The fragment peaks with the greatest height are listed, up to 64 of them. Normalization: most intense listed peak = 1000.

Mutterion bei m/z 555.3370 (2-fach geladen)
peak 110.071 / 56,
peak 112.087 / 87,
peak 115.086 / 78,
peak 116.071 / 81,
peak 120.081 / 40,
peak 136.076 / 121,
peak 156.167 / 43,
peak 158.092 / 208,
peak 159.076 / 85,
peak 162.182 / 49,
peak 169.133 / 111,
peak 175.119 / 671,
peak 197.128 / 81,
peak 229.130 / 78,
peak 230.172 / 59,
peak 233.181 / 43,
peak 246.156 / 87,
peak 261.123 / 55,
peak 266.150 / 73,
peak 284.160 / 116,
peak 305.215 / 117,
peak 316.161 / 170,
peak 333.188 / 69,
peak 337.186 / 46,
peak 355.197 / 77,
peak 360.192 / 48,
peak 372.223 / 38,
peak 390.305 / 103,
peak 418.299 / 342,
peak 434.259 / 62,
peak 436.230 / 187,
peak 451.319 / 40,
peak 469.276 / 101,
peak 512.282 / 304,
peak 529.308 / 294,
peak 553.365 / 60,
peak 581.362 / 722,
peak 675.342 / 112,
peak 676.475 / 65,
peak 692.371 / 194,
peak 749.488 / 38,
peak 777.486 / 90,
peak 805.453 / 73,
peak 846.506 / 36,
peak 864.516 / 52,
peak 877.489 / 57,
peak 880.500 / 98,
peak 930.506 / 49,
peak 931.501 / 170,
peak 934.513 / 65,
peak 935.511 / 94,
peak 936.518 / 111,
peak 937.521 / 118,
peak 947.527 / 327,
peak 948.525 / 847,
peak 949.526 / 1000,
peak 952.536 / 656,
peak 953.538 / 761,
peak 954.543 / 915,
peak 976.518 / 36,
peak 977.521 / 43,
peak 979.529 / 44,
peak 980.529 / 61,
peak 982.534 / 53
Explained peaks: 112.087 = Imm-R-NH3, 136.076 = Imm-Y, 158.092 = y1-NH3, 175.119 = y1, 229.130 = y2-NH3, 246.156 = y2, 266.150 = PVS-H2O internal, 284.160 = PVS internal, 305.215 = whole tag, 316.161 = y3-NH3, 333.188 = y3, 355.197 = PVSA internal, 360.192 = YPV internal, 390.305 = a1, 418.299 = b1, 512.282 = y5-NH3, 529.308 = y5, 553.365 = a2, 581.362 = b2, 675.342 = y6-NH3, 692.371 = y6, 749.488 = a4, 777.486 = b4, 846.506 = b5-H2O, 864.516 = b5
Hits:
- [TMTpro]-LYPVSAR (near certain)
Modified residues: a TMTpro tag on the N-terminus
Calculated mass: 1108.6565 Da
Error: +2.6 ppm
Bonds covered: 5 of 6
Measured neutral mass: 1108.659 Da
Order not fixed by the main ion series: P3-V4

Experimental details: The biological material was derived from Homo sapiens. Experimental condition: material: cells. Protease for the digest: trypsin. Fragmentation technique: HCD.